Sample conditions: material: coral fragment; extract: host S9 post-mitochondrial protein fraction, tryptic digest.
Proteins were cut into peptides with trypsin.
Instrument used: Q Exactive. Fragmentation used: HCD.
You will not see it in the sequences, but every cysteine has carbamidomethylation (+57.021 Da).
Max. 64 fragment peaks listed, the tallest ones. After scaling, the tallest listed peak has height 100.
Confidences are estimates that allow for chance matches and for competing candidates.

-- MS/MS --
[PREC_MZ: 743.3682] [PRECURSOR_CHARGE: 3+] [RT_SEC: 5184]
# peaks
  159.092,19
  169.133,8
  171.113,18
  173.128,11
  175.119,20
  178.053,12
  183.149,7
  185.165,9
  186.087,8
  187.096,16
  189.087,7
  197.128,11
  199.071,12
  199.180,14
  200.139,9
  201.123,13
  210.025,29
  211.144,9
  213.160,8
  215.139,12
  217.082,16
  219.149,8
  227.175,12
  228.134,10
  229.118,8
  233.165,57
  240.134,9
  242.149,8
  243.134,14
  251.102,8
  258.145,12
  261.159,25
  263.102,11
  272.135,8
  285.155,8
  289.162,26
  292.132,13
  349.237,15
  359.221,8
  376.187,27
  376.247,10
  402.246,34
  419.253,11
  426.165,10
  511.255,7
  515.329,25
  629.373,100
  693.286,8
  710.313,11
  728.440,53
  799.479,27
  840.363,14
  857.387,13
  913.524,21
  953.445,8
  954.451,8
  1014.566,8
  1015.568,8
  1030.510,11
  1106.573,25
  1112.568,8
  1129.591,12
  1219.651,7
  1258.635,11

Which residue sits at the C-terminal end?
That is arginine (R).

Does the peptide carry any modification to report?
No.

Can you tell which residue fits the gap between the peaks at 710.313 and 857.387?
The residue matching the gap of 147.074 is phenylalanine (F), residue mass 147.068.

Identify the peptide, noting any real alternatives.
LFDYGNFLEDTNAVNLINR
Est. probability: 99%
Runners-up: none in contention

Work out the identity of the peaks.
629.373: y5
233.165: a2
728.440: y6
402.246: y3
799.479: y7
376.187: b3
289.162: y2
261.159: b2
515.329: y4
913.524: y8
175.119: y1
171.113: int AV
217.082: int DT
199.180: int LI-CO
840.363: b7-NH3
243.134: int LE
857.387: b7
215.139: int LE-CO
227.175: int LI
199.071: int DT-H2O
1129.591: y10
263.102: int FD
1258.635: y11
710.313: b6
426.165: int FDY
228.134: int NL
200.139: int NL-CO
1015.568: y9 isotope
1112.568: y10-NH3
272.135: y2-NH3
954.451: b8-NH3 isotope
953.445: b8-NH3
1014.566: y9
186.087: int NA
285.155: int NAV
693.286: b6-NH3
189.087: int DT-CO

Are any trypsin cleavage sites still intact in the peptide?
No missed sites.

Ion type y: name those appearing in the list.
y1, y2, y3, y4, y5, y6, y7, y8, y9, y10 and y11.

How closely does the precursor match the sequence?
The calculated value is m/z 743.3709, and the resulting error is -3.7 ppm.